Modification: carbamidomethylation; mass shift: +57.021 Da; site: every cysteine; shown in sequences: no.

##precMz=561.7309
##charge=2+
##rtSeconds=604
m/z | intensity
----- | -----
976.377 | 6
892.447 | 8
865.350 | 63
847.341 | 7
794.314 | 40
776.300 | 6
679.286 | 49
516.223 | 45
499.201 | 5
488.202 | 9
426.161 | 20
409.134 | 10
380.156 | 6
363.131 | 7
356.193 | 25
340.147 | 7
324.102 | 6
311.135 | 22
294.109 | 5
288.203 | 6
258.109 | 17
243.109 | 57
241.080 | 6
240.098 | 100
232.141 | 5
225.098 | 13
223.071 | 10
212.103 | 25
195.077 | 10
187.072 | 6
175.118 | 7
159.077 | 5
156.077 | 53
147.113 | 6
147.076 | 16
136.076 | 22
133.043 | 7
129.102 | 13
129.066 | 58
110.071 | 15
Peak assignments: y1 +H = 156.08 | y2 +S = 243.11 | y3 +L = 356.19 | y4 +C = 516.22 | y5 +Y = 679.29 | y5²⁺ = 340.15 | y6 +D = 794.31 | y7 +A = 865.35 | b2 +EQ = 258.11 | y2-H2O = 225.10 | y6-H2O = 776.30 | y7-H2O = 847.34 | y8-NH3 = 976.38 | y8-H2O²⁺ = 488.20 | b2-H2O = 240.10 | b2-NH3 = 241.08 | b3-H2O = 311.14 | b4-H2O = 426.16 | int(AD-CO) = 159.08 | int(AD) = 187.07 | int(YC) = 324.10 | Imm-H = 110.07 | Imm-C(cam) = 133.04 | Imm-Y = 136.08
Proposed peptide: EQADYCLSH (prob. 0.99)
PTMs: only the fixed ones
Elemental formula: C46H67N13O18S
Calculated mass: 1121.4448 Da
Precursor error: +2.2 ppm
Intensity explained: 76%
Cleavages seen: 7 of 8
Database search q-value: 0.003
Precursor neutral mass: 1121.447 Da
Residues whose order the peaks leave open: E1-Q2

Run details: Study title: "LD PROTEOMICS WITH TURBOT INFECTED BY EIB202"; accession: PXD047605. Sample source (organism): Scophthalmus maximus. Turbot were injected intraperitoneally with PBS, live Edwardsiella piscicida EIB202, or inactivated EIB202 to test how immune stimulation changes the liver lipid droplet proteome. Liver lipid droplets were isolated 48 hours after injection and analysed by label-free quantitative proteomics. Sample details: material: liver lipid droplets; time: 48 hours post-injection; treatment: PBS injection (control). The sample was digested using trypsin. For these measurements the instrument was Q Exactive HF and fragmentation was done by HCD.